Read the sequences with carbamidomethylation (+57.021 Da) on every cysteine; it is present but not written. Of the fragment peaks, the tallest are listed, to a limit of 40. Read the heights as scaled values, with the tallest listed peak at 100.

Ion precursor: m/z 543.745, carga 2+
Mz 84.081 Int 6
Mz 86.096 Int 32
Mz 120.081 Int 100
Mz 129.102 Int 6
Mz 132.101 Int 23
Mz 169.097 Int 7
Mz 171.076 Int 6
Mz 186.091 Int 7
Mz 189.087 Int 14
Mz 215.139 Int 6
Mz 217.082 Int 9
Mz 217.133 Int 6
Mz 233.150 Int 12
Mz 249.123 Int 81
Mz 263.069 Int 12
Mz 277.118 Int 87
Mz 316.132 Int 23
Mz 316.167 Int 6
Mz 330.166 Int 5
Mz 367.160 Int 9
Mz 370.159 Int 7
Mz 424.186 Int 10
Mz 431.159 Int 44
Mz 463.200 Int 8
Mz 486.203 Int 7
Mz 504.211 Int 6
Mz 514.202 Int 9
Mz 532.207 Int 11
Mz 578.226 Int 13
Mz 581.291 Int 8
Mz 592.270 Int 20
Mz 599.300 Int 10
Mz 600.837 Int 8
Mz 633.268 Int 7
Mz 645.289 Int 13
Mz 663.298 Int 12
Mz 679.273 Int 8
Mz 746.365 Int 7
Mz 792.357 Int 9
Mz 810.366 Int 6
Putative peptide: FEFPAM[+15.9949]DTL (confidence 99%)
Modifications: oxidation on M6 | Calculated monoisotopic mass: 1085.4739 Da | Measured neutral mass: 1085.475 Da
Annotation: 132.101 = y1 | 233.150 = y2 | 663.298 = y6 | 810.366 = y7 | 277.118 = b2 | 424.186 = b3 | 592.270 = b5 | 215.139 = y2-H2O | 330.166 = y3-H2O | 599.300 = y6-CH4SO | 645.289 = y6-H2O | 746.365 = y7-CH4SO | 792.357 = y7-H2O | 249.123 = a2 | 169.097 = PA internal | 189.087 = DT-CO internal | 217.082 = DT internal | 263.069 = M[+15.9949]D internal | 316.132 = PAM[+15.9949] internal | 316.167 = FPA internal | 431.159 = PAM[+15.9949]D internal | 463.200 = FPAM[+15.9949] internal | 532.207 = PAM[+15.9949]DT internal | 86.096 = imm L/I | 120.081 = imm F

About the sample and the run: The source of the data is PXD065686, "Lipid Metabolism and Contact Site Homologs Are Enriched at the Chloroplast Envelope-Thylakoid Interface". The biological material was derived from Lathyrus oleraceus. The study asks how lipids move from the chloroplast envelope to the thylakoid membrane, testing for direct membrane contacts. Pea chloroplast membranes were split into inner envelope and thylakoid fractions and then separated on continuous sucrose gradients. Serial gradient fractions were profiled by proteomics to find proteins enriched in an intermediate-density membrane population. Sample details: material: chloroplast membrane fraction; extract: sucrose gradient membrane fraction, in-gel tryptic digest. Proteolysis was carried out with trypsin. Instrument for these spectra: Orbitrap Eclipse.